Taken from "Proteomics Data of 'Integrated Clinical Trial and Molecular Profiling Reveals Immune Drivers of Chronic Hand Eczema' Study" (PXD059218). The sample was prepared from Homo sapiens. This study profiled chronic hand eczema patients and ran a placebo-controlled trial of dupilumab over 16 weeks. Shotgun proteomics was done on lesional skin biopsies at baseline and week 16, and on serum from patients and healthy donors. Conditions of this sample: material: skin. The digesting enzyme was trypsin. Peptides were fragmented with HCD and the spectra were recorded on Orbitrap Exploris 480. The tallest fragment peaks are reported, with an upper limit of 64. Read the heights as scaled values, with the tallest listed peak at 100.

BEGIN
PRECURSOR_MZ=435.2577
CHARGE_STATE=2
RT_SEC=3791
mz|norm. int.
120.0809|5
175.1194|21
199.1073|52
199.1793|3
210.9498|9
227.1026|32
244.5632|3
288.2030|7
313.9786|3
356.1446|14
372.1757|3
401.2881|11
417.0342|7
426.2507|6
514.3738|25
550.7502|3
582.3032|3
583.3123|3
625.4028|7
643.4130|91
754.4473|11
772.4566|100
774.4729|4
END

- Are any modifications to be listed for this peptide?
  Modifications to report: none.

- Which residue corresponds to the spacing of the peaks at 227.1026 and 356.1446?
  Between the peaks lies a gap of 129.0420, matching glutamate (E), for which the residue mass is 129.0426.

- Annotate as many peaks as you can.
  175.12 [y1 +R]; 288.20 [y2 +L]; 401.29 [y3 +L]; 514.37 [y4 +L]; 643.41 [y5 +E]; 772.46 [y6 +E]; 227.10 [b2 +PE]; 356.14 [b3 +E]; 625.40 [y5-H2O]; 754.45 [y6-H2O]; 199.11 [a2]; 426.25 [parent-H2O^2]; 372.18 [internal EEL]

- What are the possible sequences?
    PEELLLR: very strong, 98%

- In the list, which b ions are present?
  b2 and b3.

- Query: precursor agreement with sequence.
  The calculated m/z is 435.2582, so the error is -1.1 ppm.

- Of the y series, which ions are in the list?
  y1, y2, y3, y4, y5 and y6.